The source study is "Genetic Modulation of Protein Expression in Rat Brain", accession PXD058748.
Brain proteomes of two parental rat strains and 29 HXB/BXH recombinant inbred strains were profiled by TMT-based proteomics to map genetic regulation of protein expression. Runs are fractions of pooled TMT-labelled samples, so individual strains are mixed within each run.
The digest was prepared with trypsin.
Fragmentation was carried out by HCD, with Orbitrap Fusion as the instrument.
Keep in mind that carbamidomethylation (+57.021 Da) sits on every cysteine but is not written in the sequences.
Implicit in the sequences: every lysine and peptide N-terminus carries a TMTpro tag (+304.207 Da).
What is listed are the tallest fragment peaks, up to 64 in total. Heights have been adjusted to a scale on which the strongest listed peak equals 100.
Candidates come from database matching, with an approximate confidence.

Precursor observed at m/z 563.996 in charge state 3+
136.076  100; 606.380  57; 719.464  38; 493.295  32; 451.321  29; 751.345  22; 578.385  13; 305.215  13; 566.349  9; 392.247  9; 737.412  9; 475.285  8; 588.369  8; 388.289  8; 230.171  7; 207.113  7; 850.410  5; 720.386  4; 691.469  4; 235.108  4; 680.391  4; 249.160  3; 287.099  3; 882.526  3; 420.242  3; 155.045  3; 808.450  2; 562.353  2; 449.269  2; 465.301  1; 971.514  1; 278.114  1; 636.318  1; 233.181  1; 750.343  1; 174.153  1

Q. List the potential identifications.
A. STILYAGNDK, probability 99%

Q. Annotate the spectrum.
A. 451.32: y1, 566.35: y2, 680.39: y3, 737.41: y4, 808.45: y5, 971.51: y6, 392.25: b1, 493.30: b2, 606.38: b3, 719.46: b4, 882.53: b5, 720.39: y4-NH3, 475.29: b2-H2O, 588.37: b3-H2O, 465.30: a2, 578.39: a3, 691.47: a4, 207.11: int YA-CO, 235.11: int YA, 287.10: int GND, 136.08: Imm-Y, 305.22: cleaved tag

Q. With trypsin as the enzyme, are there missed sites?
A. None present.